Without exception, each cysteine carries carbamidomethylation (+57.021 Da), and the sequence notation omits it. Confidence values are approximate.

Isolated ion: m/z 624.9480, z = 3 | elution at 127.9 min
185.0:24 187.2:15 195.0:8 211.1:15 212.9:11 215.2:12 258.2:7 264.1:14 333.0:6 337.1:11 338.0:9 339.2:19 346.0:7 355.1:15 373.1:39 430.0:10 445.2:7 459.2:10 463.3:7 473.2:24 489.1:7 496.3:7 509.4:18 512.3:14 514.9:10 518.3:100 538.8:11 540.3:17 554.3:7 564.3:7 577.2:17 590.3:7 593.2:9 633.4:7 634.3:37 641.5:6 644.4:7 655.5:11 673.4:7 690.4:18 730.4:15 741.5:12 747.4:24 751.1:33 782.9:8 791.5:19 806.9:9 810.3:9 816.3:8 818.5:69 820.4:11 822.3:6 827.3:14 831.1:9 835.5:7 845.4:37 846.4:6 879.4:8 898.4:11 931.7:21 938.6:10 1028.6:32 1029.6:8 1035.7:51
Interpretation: DPCGYDHPLAIDGWEK - 99%
Molecular formula: C83H117N21O27S
Calculated mass: 1871.8148 Da
Backbone bonds with an ion: 9 of 15
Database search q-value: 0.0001
Measured neutral mass: 1871.822 Da
Residues the ladder does not order: G4-Y5, D6-H7, D12-K16
Interpreted peaks:
185.0:24[none] 187.2:15[none] 195.0:8[none] 211.1:15[none] 212.9:11[none] 215.2:12[none] 258.2:7[y2-H2O] 264.1:14[none] 333.0:6[none] 337.1:11[none] 338.0:9[none] 339.2:19[none] 346.0:7[none] 355.1:15[b3-H2O] 373.1:39[b3] 430.0:10[none] 445.2:7[y3-NH3] 459.2:10[none] 463.3:7[none] 473.2:24[none] 489.1:7[none] 496.3:7[none] 509.4:18[none] 512.3:14[none] 514.9:10[y9++] 518.3:100[none] 538.8:11[none] 540.3:17[none] 554.3:7[none] 564.3:7[none] 577.2:17[none] 590.3:7[none] 593.2:9[b5] 633.4:7[none] 634.3:37[y5] 641.5:6[none] 644.4:7[none] 655.5:11[none] 673.4:7[none] 690.4:18[none] 730.4:15[y6-NH3] 741.5:12[none] 747.4:24[y6] 751.1:33[y13++] 782.9:8[none] 791.5:19[none] 806.9:9[none] 810.3:9[none] 816.3:8[none] 818.5:69[y7] 820.4:11[none] 822.3:6[none] 827.3:14[b7-H2O] 831.1:9[y14++] 835.5:7[none] 845.4:37[b7] 846.4:6[b7 M+1] 879.4:8[y15++] 898.4:11[none] 931.7:21[y8] 938.6:10[none] 1028.6:32[y9] 1029.6:8[y9 M+1] 1035.7:51[none]

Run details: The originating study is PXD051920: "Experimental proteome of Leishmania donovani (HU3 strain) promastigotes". Species sampled: Leishmania donovani. Recorded for this sample: strain: HU3; material: promastigote cells; time: mid-logarithmic growth phase; medium: RPMI with 10% fetal bovine serum and hemin. Protein cleavage by trypsin. What were the spectra measured on? LTQ Orbitrap Velos. Fragment m/z values are accurate only to about 0.5.